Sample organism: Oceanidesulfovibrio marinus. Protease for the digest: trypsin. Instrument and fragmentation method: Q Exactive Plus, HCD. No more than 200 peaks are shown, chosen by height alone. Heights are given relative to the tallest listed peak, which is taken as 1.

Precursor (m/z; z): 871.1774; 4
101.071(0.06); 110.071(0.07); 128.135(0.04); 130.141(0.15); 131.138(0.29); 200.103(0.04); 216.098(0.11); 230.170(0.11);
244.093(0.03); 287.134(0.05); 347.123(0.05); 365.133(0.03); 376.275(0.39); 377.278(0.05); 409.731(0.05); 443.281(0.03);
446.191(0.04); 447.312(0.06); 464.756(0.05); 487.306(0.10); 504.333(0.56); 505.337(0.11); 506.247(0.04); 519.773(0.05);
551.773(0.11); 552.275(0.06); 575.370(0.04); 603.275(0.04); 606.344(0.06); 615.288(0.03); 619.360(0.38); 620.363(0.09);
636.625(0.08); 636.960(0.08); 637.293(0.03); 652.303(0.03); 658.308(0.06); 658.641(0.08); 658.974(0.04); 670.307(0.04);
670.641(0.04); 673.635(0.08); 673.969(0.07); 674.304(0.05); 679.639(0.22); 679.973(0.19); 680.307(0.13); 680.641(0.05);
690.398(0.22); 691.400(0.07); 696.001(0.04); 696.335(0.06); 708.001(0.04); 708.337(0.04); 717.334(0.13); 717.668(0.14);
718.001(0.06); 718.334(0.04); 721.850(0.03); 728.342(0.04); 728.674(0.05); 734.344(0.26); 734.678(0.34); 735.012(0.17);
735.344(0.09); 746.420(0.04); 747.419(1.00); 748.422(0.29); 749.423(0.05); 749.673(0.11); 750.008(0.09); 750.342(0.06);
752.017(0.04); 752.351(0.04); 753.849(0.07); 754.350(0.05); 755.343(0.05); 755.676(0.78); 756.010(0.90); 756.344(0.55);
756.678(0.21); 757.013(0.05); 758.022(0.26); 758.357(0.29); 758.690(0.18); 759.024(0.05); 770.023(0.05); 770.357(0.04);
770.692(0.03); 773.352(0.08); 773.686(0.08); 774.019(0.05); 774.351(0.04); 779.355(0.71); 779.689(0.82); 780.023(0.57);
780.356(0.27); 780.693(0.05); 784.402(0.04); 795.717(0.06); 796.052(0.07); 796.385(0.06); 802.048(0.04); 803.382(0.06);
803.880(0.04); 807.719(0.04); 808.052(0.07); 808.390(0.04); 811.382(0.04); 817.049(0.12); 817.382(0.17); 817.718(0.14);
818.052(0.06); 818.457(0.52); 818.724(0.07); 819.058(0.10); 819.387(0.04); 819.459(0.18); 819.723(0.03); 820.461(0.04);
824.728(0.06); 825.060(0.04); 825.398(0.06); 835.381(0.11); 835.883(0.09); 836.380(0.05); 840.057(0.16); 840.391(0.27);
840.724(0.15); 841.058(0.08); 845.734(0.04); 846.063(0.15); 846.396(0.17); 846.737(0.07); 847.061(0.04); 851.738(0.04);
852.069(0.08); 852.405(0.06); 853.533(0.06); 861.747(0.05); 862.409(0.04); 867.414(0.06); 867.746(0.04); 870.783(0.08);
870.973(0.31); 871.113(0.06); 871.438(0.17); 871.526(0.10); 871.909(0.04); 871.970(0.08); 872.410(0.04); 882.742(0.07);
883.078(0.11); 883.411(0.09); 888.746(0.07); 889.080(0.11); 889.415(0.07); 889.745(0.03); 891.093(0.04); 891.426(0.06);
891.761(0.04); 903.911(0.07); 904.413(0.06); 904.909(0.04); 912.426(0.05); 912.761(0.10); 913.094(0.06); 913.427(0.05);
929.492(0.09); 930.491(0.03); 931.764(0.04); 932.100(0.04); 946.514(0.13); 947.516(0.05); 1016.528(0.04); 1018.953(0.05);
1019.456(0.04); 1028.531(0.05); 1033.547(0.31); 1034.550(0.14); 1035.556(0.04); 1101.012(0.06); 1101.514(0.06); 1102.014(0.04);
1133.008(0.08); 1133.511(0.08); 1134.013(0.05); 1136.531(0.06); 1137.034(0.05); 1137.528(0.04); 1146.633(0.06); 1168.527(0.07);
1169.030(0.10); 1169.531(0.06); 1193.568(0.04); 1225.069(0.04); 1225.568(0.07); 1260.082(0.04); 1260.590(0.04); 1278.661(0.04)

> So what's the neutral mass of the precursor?
Evaluating 4 × (m/z − 1.00728) gives 3480.680 Da.

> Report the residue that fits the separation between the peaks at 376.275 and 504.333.
Here the gap is 128.058, a match for glutamine (Q) with its residue mass of 128.059.

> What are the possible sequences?
[+229.1629]-M[+15.9949]EPLRDDM[+15.9949]WAYHTELDALSQAGADQK[+229.1629], secure, 99%

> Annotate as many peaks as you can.
immonium Q 101.071, immonium H 110.071, reporter 128.135, reporter 130.141, reporter 131.138, internal QA 200.103, internal SQ 216.098, tag ion 230.170, internal DQ 244.093, internal SQA 287.134, y1 376.275, y1 13C 377.278, y6++ 409.731, y7-H2O++ 464.756, y2-NH3 487.306, y2 504.333, y2 13C 505.337, b2 506.247, b7++ 551.773, b7++ 13C 552.275, y3 619.360, y3 13C 620.363, b13+++ 636.625, b13+++ 13C 636.960, b13+++ 13C2 637.293, b14+++ 679.639, b14+++ 13C 679.973, b14+++ 13C2 680.307, b14+++ 13C3 680.641, y4 690.398, y4 13C 691.400, b15+++ 717.334, b15+++ 13C 717.668, b15+++ 13C2 718.001, b15+++ 13C3 718.334, y5 747.419, y5 13C 748.422, y5 13C2 749.423, b10++ 753.849, b10++ 13C 754.350, b16+++ 755.676, b16+++ 13C 756.010, b16+++ 13C2 756.344, b16+++ 13C3 756.678, b17+++ 779.355, b17+++ 13C 779.689, b17+++ 13C2 780.023, b17+++ 13C3 780.356, b18+++ 817.049, b18+++ 13C 817.382, b18+++ 13C2 817.718, b18+++ 13C3 818.052, y6 818.457, b11++ 835.381, b11++ 13C 835.883, b11++ 13C2 836.380, b19+++ 846.063, b19+++ 13C 846.396, b19+++ 13C2 846.737, b20+++ 888.746, b20+++ 13C 889.080, b20+++ 13C2 889.415, b20+++ 13C3 889.745, b12++ 903.911, b12++ 13C 904.413, b12++ 13C2 904.909, b21+++ 912.426, b21+++ 13C 912.761, b21+++ 13C2 913.094, b21+++ 13C3 913.427, y7-NH3 929.492, y7-NH3 13C 930.491, y7 946.514, y7 13C 947.516, y8-NH3 1016.528, b14++ 1018.953, b14++ 13C 1019.456, y8 1033.547, y8 13C 1034.550, y8 13C2 1035.556, b16++ 1133.008, b16++ 13C 1133.511, b16++ 13C2 1134.013, y9 1146.633, b17++ 1168.527, b17++ 13C 1169.030, b17++ 13C2 1169.531, b18++ 1225.069, b18++ 13C 1225.568, b19-NH3++ 1260.082, b19-NH3++ 13C 1260.590